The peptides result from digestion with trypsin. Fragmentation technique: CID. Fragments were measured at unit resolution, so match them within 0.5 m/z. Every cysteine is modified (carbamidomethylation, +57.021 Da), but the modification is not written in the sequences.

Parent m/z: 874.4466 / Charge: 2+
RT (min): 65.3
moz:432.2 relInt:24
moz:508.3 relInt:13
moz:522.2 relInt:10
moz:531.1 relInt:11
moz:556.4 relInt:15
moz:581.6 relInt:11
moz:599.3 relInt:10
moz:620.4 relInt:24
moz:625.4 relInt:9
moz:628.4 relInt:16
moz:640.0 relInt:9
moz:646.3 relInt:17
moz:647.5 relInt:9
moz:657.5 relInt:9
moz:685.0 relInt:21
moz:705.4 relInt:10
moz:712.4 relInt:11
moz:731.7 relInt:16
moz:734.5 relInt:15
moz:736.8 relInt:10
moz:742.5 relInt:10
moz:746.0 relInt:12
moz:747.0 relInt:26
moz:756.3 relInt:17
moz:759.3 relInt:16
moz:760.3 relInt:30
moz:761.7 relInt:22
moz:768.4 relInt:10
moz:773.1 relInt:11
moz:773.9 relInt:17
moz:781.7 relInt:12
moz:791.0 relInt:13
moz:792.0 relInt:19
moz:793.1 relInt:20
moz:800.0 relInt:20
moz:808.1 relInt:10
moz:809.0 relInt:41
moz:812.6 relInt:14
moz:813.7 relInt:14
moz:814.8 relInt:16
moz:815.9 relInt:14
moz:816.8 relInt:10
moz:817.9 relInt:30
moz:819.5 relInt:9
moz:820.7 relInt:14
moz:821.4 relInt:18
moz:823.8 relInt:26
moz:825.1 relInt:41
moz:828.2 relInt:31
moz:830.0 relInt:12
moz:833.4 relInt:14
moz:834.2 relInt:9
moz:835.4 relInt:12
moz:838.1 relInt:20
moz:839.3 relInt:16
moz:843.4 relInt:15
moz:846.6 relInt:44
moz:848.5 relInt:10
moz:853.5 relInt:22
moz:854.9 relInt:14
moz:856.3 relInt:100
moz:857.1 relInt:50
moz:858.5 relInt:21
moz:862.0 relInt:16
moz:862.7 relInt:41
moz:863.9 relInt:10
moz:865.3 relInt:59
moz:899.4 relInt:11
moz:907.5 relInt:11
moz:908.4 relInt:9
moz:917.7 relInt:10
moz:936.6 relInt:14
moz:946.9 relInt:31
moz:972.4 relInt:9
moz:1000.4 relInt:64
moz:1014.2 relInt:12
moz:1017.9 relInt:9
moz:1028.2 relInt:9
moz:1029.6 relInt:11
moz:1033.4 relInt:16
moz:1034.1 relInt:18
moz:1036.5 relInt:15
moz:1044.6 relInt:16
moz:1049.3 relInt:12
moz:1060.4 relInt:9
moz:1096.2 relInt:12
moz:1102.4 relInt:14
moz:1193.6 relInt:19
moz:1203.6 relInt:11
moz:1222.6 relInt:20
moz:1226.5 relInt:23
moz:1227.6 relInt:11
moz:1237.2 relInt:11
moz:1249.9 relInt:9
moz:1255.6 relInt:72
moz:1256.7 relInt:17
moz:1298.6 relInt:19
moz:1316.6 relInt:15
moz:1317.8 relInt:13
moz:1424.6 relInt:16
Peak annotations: 432.2 is y4 | 531.1 is y5 | 760.3 is y8 | 907.5 is y9 | 1036.5 is y10 | 1222.6 is y12 | 1424.6 is y14 | 712.4 is b7 | 1316.6 is b13 | 508.3 is b5-H2O | 1298.6 is b13-H2O | 865.3 is precursor-H2O 2+
Best hit: IPLTTADEFSAAVDAAR [probable]; alternatively SYELPDGQVITIGAER [outside chance]
Molecular formula: C76H122N20O27
Calculated mass: 1746.8788 Da
Share of listed intensity explained: 13%
Bond coverage: 7 of 16
Neutral mass: 1746.879 Da